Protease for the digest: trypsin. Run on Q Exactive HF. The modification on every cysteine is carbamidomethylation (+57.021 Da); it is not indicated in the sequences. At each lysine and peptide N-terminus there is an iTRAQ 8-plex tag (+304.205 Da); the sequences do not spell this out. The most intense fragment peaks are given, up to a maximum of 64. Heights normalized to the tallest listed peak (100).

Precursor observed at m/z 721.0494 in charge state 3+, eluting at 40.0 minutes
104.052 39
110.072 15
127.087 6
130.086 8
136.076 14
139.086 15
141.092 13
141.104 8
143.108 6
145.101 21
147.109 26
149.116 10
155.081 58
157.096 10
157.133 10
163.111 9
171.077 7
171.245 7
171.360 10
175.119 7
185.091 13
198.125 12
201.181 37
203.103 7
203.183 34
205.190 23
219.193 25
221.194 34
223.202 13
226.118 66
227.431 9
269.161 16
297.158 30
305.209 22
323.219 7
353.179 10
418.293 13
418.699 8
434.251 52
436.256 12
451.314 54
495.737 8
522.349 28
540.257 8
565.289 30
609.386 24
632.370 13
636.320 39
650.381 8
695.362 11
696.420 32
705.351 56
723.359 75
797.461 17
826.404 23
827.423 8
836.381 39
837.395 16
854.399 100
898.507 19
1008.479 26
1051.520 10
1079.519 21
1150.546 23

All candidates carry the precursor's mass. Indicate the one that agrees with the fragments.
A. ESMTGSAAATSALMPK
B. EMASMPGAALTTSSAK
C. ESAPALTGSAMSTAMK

Answer: B

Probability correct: 99%
Assigned peaks: 451.314 is y1, 522.349 is y2, 609.386 is y3, 696.420 is y4, 797.461 is y5, 898.507 is y6, 434.251 is b1, 565.289 is b2, 636.320 is b3, 723.359 is b4, 854.399 is b5, 1008.479 is b7, 1079.519 is b8, 1150.546 is b9, 705.351 is b4-H2O, 836.381 is b5-H2O, 695.362 is a4, 826.404 is a5, 1051.520 is a8, 127.087 is internal PG-CO, 155.081 is internal PG, 185.091 is internal TT-H2O, 203.103 is internal TT, 226.118 is internal PGA, 104.052 is M immonium, 305.209 is intact tag